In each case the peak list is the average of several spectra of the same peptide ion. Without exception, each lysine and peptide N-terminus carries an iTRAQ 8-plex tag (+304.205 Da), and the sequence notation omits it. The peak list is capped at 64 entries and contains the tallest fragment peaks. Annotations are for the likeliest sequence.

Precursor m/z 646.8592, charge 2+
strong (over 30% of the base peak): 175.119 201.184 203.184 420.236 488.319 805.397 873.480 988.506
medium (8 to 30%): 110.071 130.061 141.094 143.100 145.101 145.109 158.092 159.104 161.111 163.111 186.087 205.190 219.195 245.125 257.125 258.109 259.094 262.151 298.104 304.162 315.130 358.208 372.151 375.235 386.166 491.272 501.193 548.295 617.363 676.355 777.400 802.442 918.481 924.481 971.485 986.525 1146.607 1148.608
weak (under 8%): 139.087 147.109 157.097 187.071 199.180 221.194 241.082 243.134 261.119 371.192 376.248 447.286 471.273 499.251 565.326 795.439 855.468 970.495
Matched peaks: {"175.119": "y1", "262.151": "y2", "375.235": "y3", "488.319": "y4", "617.363": "y5", "802.442": "y7", "873.480": "y8", "420.236": "b1", "491.272": "b2", "548.295": "b3", "676.355": "b4", "805.397": "b5", "918.481": "b6", "158.092": "y1-NH3", "245.125": "y2-NH3", "358.208": "y3-NH3", "855.468": "y8-H2O", "777.400": "a5", "186.087": "internal-GQ", "243.134": "internal-EL", "257.125": "internal-AGQ", "258.109": "internal-QE", "315.130": "internal-GQE", "371.192": "internal-QEL", "386.166": "internal-AGQE"}
Call: DAGQELLSR
How sure: 99%
Also possible: n/a
Modified residues: only the fixed ones; Chemical formula: C47[13C]7H93N16[15N]O19; Calculated mass: 1291.7039 Da; Explained intensity: 57%; Bond coverage: 8 of 8; Source protein: Porphobilinogen deaminase, chloroplastic (HEMC, Q43316); Protein positions: 366-374; Species: Arabidopsis thaliana

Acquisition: The specimen is from Arabidopsis thaliana. Peptides were fragmented with HCD.